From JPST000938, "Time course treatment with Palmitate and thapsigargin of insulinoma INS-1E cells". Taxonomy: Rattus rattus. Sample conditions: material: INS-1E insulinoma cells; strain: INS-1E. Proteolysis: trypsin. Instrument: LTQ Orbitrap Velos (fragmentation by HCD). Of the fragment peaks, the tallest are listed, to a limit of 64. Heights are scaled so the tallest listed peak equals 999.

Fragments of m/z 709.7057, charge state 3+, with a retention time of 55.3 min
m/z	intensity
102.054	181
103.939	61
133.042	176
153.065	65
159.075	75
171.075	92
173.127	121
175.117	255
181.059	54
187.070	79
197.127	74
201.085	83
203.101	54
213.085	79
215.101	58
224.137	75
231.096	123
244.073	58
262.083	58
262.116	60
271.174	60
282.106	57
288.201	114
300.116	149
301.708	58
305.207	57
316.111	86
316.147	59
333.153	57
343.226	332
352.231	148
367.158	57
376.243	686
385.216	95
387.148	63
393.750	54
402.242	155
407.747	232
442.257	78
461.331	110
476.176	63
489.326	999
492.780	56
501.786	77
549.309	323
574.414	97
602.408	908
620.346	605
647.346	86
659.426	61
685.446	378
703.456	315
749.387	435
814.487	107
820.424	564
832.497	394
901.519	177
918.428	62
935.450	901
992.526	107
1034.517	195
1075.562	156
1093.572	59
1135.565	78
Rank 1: [iTRAQ8plex]-ALLTEC[Carbamidomethyl]TVDAEAFNLR
Probability correct: 99%
PTMs: an iTRAQ 8-plex tag on the N-terminus and carbamidomethylation on C6; Molecular formula: C85[13C]7H151N24[15N]O30S; Theoretical neutral mass: 2126.0985 Da; Intensity explained: 82%; Bond coverage: 15 of 15; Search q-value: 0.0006; Order not shown by the fragments: none
Explained peaks:
102.054	181	imm. E
103.939	61	unknown
133.042	176	imm. C(cam)
153.065	65	unknown
159.075	75	int DA-CO
171.075	92	unknown
173.127	121	unknown
175.117	255	y1
181.059	54	unknown
187.070	79	int DA
197.127	74	unknown
201.085	83	int AE
203.101	54	int TE-CO
213.085	79	int TE-H2O
215.101	58	int VD
224.137	75	unknown
231.096	123	int TE
244.073	58	int C[Carbamidomethyl]T-H2O
262.083	58	int C[Carbamidomethyl]T
262.116	60	int FN
271.174	60	y2-NH3
282.106	57	unknown
288.201	114	y2
300.116	149	unknown
301.708	58	unknown
305.207	57	cleaved tag
316.111	86	int DAE
316.147	59	int TVD
333.153	57	int AFN
343.226	332	unknown
352.231	148	unknown
367.158	57	unknown
376.243	686	b1
385.216	95	y3-NH3
387.148	63	int DAEA
393.750	54	unknown
402.242	155	y3
407.747	232	unknown
442.257	78	unknown
461.331	110	a2
476.176	63	int C[Carbamidomethyl]TVD
489.326	999	b2
492.780	56	unknown
501.786	77	unknown
549.309	323	y4
574.414	97	a3
602.408	908	b3
620.346	605	y5
647.346	86	unknown
659.426	61	unknown
685.446	378	b4-H2O
703.456	315	b4
749.387	435	y6
814.487	107	b5-H2O
820.424	564	y7
832.497	394	b5
901.519	177	unknown
918.428	62	y8-NH3
935.450	901	y8
992.526	107	b6
1034.517	195	y9
1075.562	156	b7-H2O
1093.572	59	b7
1135.565	78	y10